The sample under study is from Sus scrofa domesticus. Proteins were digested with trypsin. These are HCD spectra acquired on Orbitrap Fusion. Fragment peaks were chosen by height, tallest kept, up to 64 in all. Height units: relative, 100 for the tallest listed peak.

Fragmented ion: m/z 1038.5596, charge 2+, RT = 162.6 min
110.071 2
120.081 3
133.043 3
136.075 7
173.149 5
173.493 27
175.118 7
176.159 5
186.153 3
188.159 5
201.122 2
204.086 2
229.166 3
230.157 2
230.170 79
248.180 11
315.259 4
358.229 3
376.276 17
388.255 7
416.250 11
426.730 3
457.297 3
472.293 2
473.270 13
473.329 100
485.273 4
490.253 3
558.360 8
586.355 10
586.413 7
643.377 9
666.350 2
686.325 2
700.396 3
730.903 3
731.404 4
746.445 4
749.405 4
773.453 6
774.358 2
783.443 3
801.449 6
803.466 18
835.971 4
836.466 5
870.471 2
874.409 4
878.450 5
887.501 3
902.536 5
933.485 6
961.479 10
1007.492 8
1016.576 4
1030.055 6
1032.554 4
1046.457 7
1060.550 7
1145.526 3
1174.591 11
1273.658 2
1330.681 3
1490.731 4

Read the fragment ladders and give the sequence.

The 2+ precursor ion, m/z 1038.5596, has neutral mass 2075.105 Da.

Here is the y series, read from the C-terminus and starting from water plus a proton (19.018):
y1 376.276: +357.258 = K(+229.16)
y2 473.329: +97.053 = P
y3 586.413: +113.084 = L/I
y4 746.445: +160.032 = C(+57.02)
y5 803.466: +57.021 = G
y6 902.536: +99.070 = V
y7 1016.576: +114.040 = N
MH+ minus the last y ion: 1059.54 = residues not identified by this step

From the N-terminus, the b series, with one proton (1.007) as its origin:
b1 416.250: +415.243 = W with the terminal +229.16
b2 473.270: +57.020 = G
b3 586.355: +113.085 = L/I
b4 643.377: +57.022 = G
b5 700.396: +57.019 = G
b6 801.449: +101.053 = T
b7 961.479: +160.030 = C(+57.02)
b8 1060.550: +99.071 = V
b9 1174.591: +114.041 = N
b10 1273.658: +99.067 = V
b11 1330.681: +57.023 = G

The matched sequence, (+229.16)-WGLGGTC(+57.02)VNVGC(+57.02)IPK(+229.16), has a theoretical mass of 2075.106 Da. Telling L from I takes more than these masses.

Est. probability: 0.99
Explained peaks: 133.043: C(cam) immonium, 230.170: whole tag, 376.276: y1, 388.255: a1, 416.250: b1, 473.270: b2, 473.329: y2, 558.360: a3, 586.355: b3, 586.413: y3, 643.377: b4, 700.396: b5, 746.445: y4, 773.453: a6, 783.443: b6-18, 801.449: b6, 803.466: y5, 902.536: y6, 933.485: a7, 961.479: b7, 1016.576: y7, 1030.055: prec-17^2, 1032.554: a8, 1060.550: b8, 1174.591: b9, 1273.658: b10, 1330.681: b11